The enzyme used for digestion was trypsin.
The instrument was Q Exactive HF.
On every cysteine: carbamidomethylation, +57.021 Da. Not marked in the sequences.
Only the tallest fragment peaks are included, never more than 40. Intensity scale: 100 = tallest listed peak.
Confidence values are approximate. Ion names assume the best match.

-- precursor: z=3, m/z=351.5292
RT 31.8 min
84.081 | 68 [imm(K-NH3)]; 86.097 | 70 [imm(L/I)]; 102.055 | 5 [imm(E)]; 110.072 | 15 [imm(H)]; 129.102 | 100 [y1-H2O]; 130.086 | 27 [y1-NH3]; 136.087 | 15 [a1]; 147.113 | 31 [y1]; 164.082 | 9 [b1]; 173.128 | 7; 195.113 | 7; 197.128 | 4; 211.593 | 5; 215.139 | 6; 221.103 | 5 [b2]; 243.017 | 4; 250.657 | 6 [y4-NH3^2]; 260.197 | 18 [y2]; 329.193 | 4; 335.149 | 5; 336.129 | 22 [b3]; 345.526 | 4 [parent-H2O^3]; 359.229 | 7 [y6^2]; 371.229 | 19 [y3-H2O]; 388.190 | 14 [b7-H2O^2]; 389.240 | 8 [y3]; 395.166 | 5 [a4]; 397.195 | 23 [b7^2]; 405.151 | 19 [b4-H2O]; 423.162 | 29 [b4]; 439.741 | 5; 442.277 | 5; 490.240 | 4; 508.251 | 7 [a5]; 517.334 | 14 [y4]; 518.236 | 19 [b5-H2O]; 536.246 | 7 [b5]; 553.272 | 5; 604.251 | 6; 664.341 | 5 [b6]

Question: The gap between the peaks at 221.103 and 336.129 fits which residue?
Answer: A residue mass of 115.027, that of aspartate (D), matches the observed gap of 115.026.

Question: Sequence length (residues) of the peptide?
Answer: Residues: 9.

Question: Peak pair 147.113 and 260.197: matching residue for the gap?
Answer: Between the peaks lies a gap of 113.084, matching leucine or isoleucine (L/I), for which the residue mass is 113.084.

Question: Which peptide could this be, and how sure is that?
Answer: (+26.02)-HGDSLKEIK
Certainty: 0.90

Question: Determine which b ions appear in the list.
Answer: b1, b2, b3, b4, b5, b6 and b7.

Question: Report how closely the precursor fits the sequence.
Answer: The error is -0.4 ppm relative to the theoretical m/z of 351.5293.

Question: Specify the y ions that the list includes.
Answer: y1, y2, y3, y4 and y6.